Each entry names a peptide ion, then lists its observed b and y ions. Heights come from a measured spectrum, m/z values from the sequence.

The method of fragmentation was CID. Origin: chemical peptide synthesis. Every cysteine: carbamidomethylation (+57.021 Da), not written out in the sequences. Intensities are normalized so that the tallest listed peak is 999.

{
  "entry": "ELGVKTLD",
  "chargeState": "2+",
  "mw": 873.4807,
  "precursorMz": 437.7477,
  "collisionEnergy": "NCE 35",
  "peaks": [[134.045, 122, "y1"], [243.134, 67, "b2"], [247.129, 40, "y2"], [316.684, 54, "y6²⁺"], [348.177, 67, "y3"], [371.229, 40, "b7²⁺"], [373.226, 54, "y7²⁺"], [399.224, 54, "b4"], [476.271, 999, "y4"], [575.340, 27, "y5"], [632.361, 175, "y6"], [741.451, 54, "b7"]]
}

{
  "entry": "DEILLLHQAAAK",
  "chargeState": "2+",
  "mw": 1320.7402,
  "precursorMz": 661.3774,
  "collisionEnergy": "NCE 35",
  "peaks": [[218.150, 60, "y2"], [245.077, 280, "b2"], [289.187, 60, "y3"], [313.174, 100, "y6²⁺"], [358.161, 420, "b3"], [360.224, 120, "y4"], [369.716, 20, "y7²⁺"], [426.259, 140, "y8²⁺"], [471.245, 490, "b4"], [481.769, 10, "b8²⁺"], [482.801, 300, "y9²⁺"], [488.283, 220, "y5"], [517.287, 20, "b9²⁺"], [539.343, 729, "y10²⁺"], [552.806, 30, "b10²⁺"], [584.329, 380, "b5"], [588.325, 20, "b11²⁺"], [603.864, 350, "y11²⁺"], [625.342, 999, "y6"], [697.413, 160, "b6"], [738.426, 969, "y7"], [834.472, 290, "b7"], [851.510, 989, "y8"], [962.531, 110, "b8"], [964.594, 490, "y9"], [1033.568, 140, "b9"], [1077.678, 80, "y10"], [1104.605, 240, "b10"], [1175.642, 230, "b11"]]
}

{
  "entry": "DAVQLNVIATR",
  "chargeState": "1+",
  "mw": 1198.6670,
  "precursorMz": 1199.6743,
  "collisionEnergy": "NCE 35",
  "peaks": [[460.288, 10, "y4"], [527.282, 20, "b5"], [559.356, 20, "y5"], [641.325, 10, "b6"], [673.399, 20, "y6"], [740.394, 70, "b7"], [786.483, 40, "y7"], [853.478, 30, "b8"], [914.542, 20, "y8"], [924.515, 10, "b9"], [1013.610, 20, "y9"], [1084.647, 999, "y10"]]
}

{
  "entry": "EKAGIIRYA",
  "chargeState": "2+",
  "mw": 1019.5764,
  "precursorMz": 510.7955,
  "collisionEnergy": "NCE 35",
  "peaks": [[253.118, 100, "y2"], [258.145, 90, "b2"], [329.182, 180, "b3"], [346.708, 20, "y6²⁺"], [382.227, 30, "y7²⁺"], [386.203, 40, "b4"], [409.219, 220, "y3"], [446.274, 190, "y8²⁺"], [466.272, 280, "b8²⁺"], [499.287, 100, "b5"], [522.303, 659, "y4"], [612.372, 20, "b6"], [635.388, 110, "y5"], [692.409, 549, "y6"], [763.446, 999, "y7"], [768.473, 50, "b7"]]
}

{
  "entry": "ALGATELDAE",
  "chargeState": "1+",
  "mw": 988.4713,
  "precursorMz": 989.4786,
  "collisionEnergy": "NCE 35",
  "peaks": [[414.235, 30, "b5"], [447.209, 30, "y4"], [543.277, 100, "b6"], [576.251, 30, "y5"], [656.361, 110, "b7"], [677.299, 60, "y6"], [748.336, 30, "y7"], [771.388, 559, "b8"], [805.357, 110, "y8"], [842.425, 999, "b9"], [918.441, 70, "y9"]]
}

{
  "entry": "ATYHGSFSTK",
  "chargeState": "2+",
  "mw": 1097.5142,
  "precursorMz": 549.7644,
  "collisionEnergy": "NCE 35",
  "peaks": [[173.092, 27, "b2"], [248.160, 54, "y2"], [265.622, 27, "b5²⁺"], [335.193, 67, "y3"], [382.190, 688, "y7²⁺"], [426.188, 27, "b8²⁺"], [463.722, 999, "y8²⁺"], [473.214, 257, "b4"], [476.712, 54, "b9²⁺"], [482.261, 95, "y4"], [514.246, 257, "y9²⁺"], [530.236, 108, "b5"], [569.293, 108, "y5"], [617.268, 40, "b6"], [626.314, 918, "y6"], [763.373, 526, "y7"], [764.336, 243, "b7"], [851.368, 40, "b8"], [926.437, 149, "y8"], [952.416, 108, "b9"]]
}

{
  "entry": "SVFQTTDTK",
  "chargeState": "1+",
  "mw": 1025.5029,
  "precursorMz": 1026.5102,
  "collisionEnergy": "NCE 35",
  "peaks": [[334.176, 50, "b3"], [363.187, 80, "y3"], [462.235, 90, "b4"], [464.235, 330, "y4"], [563.282, 220, "b5"], [565.283, 579, "y5"], [664.330, 80, "b6"], [693.341, 220, "y6"], [779.357, 330, "b7"], [840.410, 999, "y7"], [880.405, 240, "b8"], [939.478, 20, "y8"]]
}

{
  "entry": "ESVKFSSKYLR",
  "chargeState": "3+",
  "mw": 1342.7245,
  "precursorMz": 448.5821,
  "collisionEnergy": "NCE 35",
  "peaks": [[175.119, 222, "y1"], [226.137, 333, "y3²⁺"], [288.203, 333, "y2"], [290.184, 222, "y4²⁺"], [316.150, 111, "b3"], [333.700, 222, "y5²⁺"], [377.216, 888, "y6²⁺"], [450.751, 222, "y7²⁺"], [451.266, 777, "y3"], [514.798, 555, "y8²⁺"], [564.332, 777, "y9²⁺"], [579.361, 999, "y4"], [585.314, 222, "b10²⁺"], [607.848, 222, "y10²⁺"], [666.393, 111, "y5"]]
}

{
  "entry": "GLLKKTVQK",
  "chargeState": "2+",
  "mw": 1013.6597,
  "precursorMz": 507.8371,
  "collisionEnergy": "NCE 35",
  "peaks": [[147.113, 74, "y1"], [171.113, 74, "b2"], [275.171, 111, "y2"], [284.197, 74, "b3"], [321.221, 74, "b6²⁺"], [366.242, 111, "y6²⁺"], [370.755, 37, "b7²⁺"], [374.240, 74, "y3"], [412.292, 222, "b4"], [422.784, 740, "y7²⁺"], [434.784, 222, "b8²⁺"], [475.287, 999, "y4"], [479.326, 333, "y8²⁺"], [540.387, 259, "b5"], [603.382, 851, "y5"], [641.434, 74, "b6"], [731.477, 444, "y6"], [740.503, 222, "b7"], [844.561, 111, "y7"], [868.561, 407, "b8"]]
}

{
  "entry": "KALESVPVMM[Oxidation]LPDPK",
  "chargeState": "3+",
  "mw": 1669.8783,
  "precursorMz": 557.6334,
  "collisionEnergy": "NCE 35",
  "peaks": [[244.166, 380, "y2"], [285.168, 10, "y5²⁺"], [313.223, 20, "b3"], [314.687, 20, "b6²⁺"], [358.686, 60, "y6²⁺"], [359.193, 50, "y3"], [363.213, 200, "b7²⁺"], [412.747, 90, "b8²⁺"], [424.206, 260, "y7²⁺"], [442.266, 80, "b4"], [456.245, 430, "y4"], [473.740, 40, "y8²⁺"], [478.268, 180, "b9²⁺"], [522.267, 999, "y9²⁺"], [529.298, 310, "b5"], [551.785, 10, "b10²⁺"], [569.329, 120, "y5"], [571.801, 30, "y10²⁺"], [608.327, 320, "b11²⁺"], [615.317, 20, "y11²⁺"], [628.366, 809, "b6"], [656.854, 180, "b12²⁺"], [679.838, 30, "y12²⁺"], [714.367, 719, "b13²⁺"], [716.365, 290, "y6"], [725.419, 30, "b7"], [736.380, 30, "y13²⁺"], [762.894, 60, "b14²⁺"], [771.899, 80, "y14²⁺"], [824.488, 350, "b8"], [847.405, 250, "y7"], [946.474, 40, "y8"], [955.528, 50, "b9"], [1043.526, 60, "y9"], [1102.563, 20, "b10"]]
}

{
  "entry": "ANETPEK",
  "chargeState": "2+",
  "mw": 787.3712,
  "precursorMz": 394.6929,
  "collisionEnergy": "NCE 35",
  "peaks": [[147.113, 53, "y1"], [186.087, 368, "b2"], [276.155, 53, "y2"], [302.153, 53, "y5²⁺"], [315.130, 552, "b3"], [359.174, 210, "y6²⁺"], [373.208, 736, "y3"], [416.178, 131, "b4"], [474.256, 289, "y4"], [603.298, 999, "y5"], [642.273, 53, "b6"], [717.341, 131, "y6"]]
}

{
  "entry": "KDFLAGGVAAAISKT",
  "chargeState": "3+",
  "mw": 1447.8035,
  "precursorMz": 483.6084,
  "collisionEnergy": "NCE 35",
  "peaks": [[248.160, 20, "y2"], [331.198, 10, "y7²⁺"], [335.193, 20, "y3"], [380.732, 30, "y8²⁺"], [391.198, 10, "b3"], [394.719, 90, "b8²⁺"], [409.243, 10, "y9²⁺"], [430.237, 230, "b9²⁺"], [437.753, 180, "y10²⁺"], [448.277, 70, "y4"], [465.756, 190, "b10²⁺"], [501.274, 150, "b11²⁺"], [504.282, 20, "b4"], [519.314, 20, "y5"], [557.816, 70, "b12²⁺"], [575.319, 30, "b5"], [590.351, 20, "y6"], [601.332, 60, "b13²⁺"], [632.340, 10, "b6"], [661.388, 20, "y7"], [665.380, 999, "b14²⁺"], [689.362, 50, "b7"], [788.430, 60, "b8"], [859.467, 20, "b9"], [930.504, 10, "b10"]]
}

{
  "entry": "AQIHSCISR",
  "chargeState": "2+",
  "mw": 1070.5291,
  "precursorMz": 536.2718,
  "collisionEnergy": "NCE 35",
  "peaks": [[175.119, 60, "y1"], [200.103, 390, "b2"], [225.627, 20, "b4²⁺"], [262.151, 70, "y2"], [268.136, 20, "y4²⁺"], [313.187, 110, "b3"], [375.235, 60, "y3"], [380.182, 300, "y6²⁺"], [405.700, 40, "b7²⁺"], [436.724, 480, "y7²⁺"], [449.216, 40, "b8²⁺"], [450.246, 250, "b4"], [500.753, 70, "y8²⁺"], [622.298, 889, "y5"], [697.309, 50, "b6"], [759.357, 999, "y6"], [810.393, 80, "b7"], [872.441, 509, "y7"], [897.425, 50, "b8"]]
}

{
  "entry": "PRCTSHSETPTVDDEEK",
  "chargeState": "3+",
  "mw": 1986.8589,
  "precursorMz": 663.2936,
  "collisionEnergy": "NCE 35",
  "peaks": [[254.161, 20, "b2"], [258.123, 70, "b4²⁺"], [276.155, 90, "y2"], [318.130, 20, "y5²⁺"], [370.169, 170, "b6²⁺"], [405.198, 180, "y3"], [414.192, 320, "b3"], [466.714, 280, "y8²⁺"], [478.206, 360, "b8²⁺"], [515.240, 60, "b4"], [517.238, 70, "y9²⁺"], [520.225, 440, "y4"], [528.730, 539, "b9²⁺"], [577.256, 30, "b10²⁺"], [602.271, 90, "b5"], [625.275, 10, "y11²⁺"], [627.780, 50, "b11²⁺"], [635.252, 90, "y5"], [677.314, 50, "b12²⁺"], [693.805, 30, "y12²⁺"], [734.320, 210, "y6"], [737.321, 10, "y13²⁺"], [739.330, 250, "b6"], [787.844, 10, "y14²⁺"], [792.341, 210, "b14²⁺"], [826.362, 30, "b7"], [835.368, 130, "y7"], [856.863, 330, "b15²⁺"], [867.860, 10, "y15²⁺"], [921.384, 190, "b16²⁺"], [932.421, 999, "y8"], [955.405, 60, "b8"], [1033.468, 240, "y9"], [1056.453, 70, "b9"], [1162.511, 80, "y10"], [1249.543, 90, "y11"]]
}